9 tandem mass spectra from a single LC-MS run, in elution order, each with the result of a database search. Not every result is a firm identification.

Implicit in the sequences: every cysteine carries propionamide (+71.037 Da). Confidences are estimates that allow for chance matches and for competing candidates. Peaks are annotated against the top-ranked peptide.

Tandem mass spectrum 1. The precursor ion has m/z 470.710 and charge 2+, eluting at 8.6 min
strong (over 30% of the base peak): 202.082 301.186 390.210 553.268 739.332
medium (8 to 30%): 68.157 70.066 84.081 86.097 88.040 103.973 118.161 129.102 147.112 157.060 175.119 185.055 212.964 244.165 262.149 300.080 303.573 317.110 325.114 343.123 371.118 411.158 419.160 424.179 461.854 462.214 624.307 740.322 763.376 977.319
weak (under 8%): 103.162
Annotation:
Imm-D: 88.04
y1: 175.12
b2-NH3: 185.06
b2: 202.08
y2: 262.15
b3-NH3: 300.08
b3: 317.11
b4-NH3: 371.12
y3: 390.21
y4: 553.27
y5: 624.31
y6: 739.33
Candidates, best first:
1. SNDAYQSR (prob. 99%)
Explained intensity: 42%
Cleavages seen: 6 of 7
Protein's organism: Bos taurus
Order taken from the database: S1-N2

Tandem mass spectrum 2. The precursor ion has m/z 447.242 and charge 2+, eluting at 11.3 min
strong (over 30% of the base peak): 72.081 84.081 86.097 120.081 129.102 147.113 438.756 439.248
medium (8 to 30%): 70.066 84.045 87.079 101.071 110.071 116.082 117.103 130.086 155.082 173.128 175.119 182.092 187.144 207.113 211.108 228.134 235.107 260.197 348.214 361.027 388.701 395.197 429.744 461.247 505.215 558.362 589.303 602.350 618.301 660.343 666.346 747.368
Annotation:
Imm-V: 72.08
Imm-Q-NH3: 84.05
Imm-K-NH3: 84.08
Imm-Q: 101.07
y1-H2O: 129.10
y1-NH3: 130.09
y1: 147.11
b2-NH3: 211.11
b2: 228.13
y7-H2O^2+: 388.70
y3: 395.20
y6-CH4SO: 602.35
y6: 666.35
b7: 747.37
Candidates, best first:
1. VQTAVTM[Oxidation]K (prob. 90%)
Explained intensity: 45%
Cleavages seen: 3 of 7
Protein's organism: Bos taurus
Order taken from the database: V1-Q2, T3-V5, T6-M7

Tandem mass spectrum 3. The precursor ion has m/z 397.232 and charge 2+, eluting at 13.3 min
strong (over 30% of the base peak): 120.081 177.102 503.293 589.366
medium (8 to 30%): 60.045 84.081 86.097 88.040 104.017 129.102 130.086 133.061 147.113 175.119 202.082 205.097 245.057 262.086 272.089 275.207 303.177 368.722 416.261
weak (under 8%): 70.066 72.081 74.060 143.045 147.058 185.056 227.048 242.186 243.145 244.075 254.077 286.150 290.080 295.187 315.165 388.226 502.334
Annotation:
Imm-S: 60.05
Imm-K-NH3: 84.08
Imm-L/I: 86.10
Imm-F: 120.08
y1-H2O: 129.10
y1-NH3: 130.09
y1: 147.11
a2: 177.10
internal SN: 202.08
b2: 205.10
internal LK: 242.19
y2: 275.21
y5^2+: 295.19
internal SNL: 315.17
y6^2+: 368.72
parent-H2O^2+: 388.23
y4: 502.33
y5: 589.37
Candidates, best first:
1. GFSNLKK (prob. 99%)
Explained intensity: 56%
Cleavages seen: 5 of 6
Protein's organism: Bos taurus
Order taken from the database: N4-L5

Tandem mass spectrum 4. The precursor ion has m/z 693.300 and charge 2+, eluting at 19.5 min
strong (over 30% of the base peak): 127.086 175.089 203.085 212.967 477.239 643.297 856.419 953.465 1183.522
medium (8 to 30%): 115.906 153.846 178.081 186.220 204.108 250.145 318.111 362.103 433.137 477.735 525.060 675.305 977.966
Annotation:
a2: 175.09
b2: 203.09
b3: 318.11
internal MDD: 362.10
b4: 433.14
y8^2+: 477.24
y5: 643.30
y7: 856.42
y8: 953.47
y10: 1183.52
Candidates, best first:
1. AMDDPNVTEHEK (prob. 90%)
Explained intensity: 60%
Cleavages seen: 5 of 11
Protein's organism: Bos taurus
Order taken from the database: A1-M2, N6-V7, T8-K12

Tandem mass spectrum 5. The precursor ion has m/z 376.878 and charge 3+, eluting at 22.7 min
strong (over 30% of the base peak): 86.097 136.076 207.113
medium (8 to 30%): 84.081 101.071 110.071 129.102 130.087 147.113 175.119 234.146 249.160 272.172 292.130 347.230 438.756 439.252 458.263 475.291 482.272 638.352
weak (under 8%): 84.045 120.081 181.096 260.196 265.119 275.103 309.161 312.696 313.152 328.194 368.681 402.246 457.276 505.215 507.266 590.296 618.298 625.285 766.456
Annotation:
Imm-Q-NH3: 84.05
Imm-K-NH3: 84.08
Imm-L/I: 86.10
Imm-Q: 101.07
Imm-H: 110.07
y1-H2O: 129.10
y1-NH3: 130.09
Imm-Y: 136.08
y1: 147.11
a2: 207.11
y2: 260.20
internal YQ: 292.13
y5^2+: 312.70
y8-NH3^2+: 439.25
b6-NH3: 625.29
y7: 766.46
Candidates, best first:
1. AYQAAHNLIK (prob. 90%)
Explained intensity: 63%
Cleavages seen: 4 of 9
Protein's organism: Bos taurus
Order taken from the database: A1-Q3, H6-L8

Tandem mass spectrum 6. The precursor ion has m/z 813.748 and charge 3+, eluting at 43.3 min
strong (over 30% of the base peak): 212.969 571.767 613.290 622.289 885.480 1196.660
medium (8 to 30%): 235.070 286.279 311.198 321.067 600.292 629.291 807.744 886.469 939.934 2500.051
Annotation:
b10^2+: 571.77
b11-H2O^2+: 613.29
b11^2+: 622.29
b6: 629.29
parent-H2O^3+: 807.74
y8: 885.48
y11: 1196.66
Candidates, best first:
1. RGTQADHFTQTPLTPGTEVQVR (prob. 60%)

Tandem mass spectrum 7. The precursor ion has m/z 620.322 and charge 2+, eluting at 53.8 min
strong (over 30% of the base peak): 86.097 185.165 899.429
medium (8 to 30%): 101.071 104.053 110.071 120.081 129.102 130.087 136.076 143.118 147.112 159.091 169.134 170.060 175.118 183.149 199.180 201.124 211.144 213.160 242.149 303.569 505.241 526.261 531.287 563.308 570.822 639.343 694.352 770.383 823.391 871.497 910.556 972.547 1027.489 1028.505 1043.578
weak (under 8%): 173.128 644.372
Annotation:
Imm-L/I: 86.10
Imm-Q: 101.07
Imm-M: 104.05
Imm-Y: 136.08
internal LS-CO: 173.13
y1: 175.12
a2: 185.17
internal LS: 201.12
b2: 213.16
internal LQ: 242.15
y8-H2O^2+: 505.24
y4: 526.26
y5: 639.34
y6: 770.38
y7: 899.43
y8: 1027.49
Candidates, best first:
1. VLQEMLSTYR (prob. 99%)
Explained intensity: 54%
Cleavages seen: 6 of 9
Protein's organism: Bos taurus
Order taken from the database: V1-L2, S7-Y9
Probable co-eluting peptide: VPATNLILGEGR, charge 2, m/z 620.36; its peaks: y5 531.29, y6 644.37, y8 871.50, y9 972.55, y10 1043.58

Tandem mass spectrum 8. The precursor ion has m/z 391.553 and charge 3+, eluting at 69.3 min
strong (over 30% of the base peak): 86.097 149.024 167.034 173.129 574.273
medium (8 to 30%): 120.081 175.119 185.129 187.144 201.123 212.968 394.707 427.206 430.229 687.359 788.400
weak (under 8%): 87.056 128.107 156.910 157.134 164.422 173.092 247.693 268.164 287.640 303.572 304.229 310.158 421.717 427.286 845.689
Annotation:
Imm-L/I: 86.10
Imm-F: 120.08
internal LA-CO: 157.13
internal AT: 173.09
a2: 173.13
y1: 175.12
internal LA: 185.13
b2: 201.12
y4^2+: 287.64
y6^2+: 394.71
y7-NH3^2+: 421.72
y3: 427.21
y7^2+: 430.23
y4: 574.27
y5: 687.36
y6: 788.40
Candidates, best first:
1. SLLATIFHDR (prob. 99%)
Explained intensity: 60%
Cleavages seen: 7 of 9
Protein's organism: Bos taurus
Order taken from the database: S1-L2, H8-D9

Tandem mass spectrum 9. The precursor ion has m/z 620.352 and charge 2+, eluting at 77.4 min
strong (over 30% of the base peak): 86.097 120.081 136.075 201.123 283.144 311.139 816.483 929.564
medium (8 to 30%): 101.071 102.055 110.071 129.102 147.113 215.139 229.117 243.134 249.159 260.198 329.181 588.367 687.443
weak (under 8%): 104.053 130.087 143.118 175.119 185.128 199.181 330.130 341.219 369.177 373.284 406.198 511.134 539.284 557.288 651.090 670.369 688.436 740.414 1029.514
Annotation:
Imm-L/I: 86.10
Imm-Q: 101.07
Imm-E: 102.06
Imm-F: 120.08
y1-H2O: 129.10
y1-NH3: 130.09
Imm-Y: 136.08
y1: 147.11
internal EV-CO: 201.12
internal LE-CO: 215.14
internal EV: 229.12
internal LE: 243.13
y2: 260.20
a2: 283.14
b2: 311.14
internal SQI: 329.18
y3: 373.28
internal YLE: 406.20
y5: 588.37
y6: 687.44
y7: 816.48
y8: 929.56
Candidates, best first:
1. FYLEVSQILK (prob. 99%)
Explained intensity: 85%
Cleavages seen: 7 of 9
Order taken from the database: F1-Y2, S6-Q7

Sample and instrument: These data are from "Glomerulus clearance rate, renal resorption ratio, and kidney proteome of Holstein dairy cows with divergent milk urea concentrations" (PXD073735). Organism(s): Bos taurus. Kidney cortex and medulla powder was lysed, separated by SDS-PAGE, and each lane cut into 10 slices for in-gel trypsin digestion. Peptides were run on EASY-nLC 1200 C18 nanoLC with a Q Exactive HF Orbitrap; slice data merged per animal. The sample: strain: German Holstein; material: kidney cortex and medulla; medium: total mixed ration, 15% crude protein. Cleavage enzyme: trypsin. Acquisition was done on Q Exactive HF.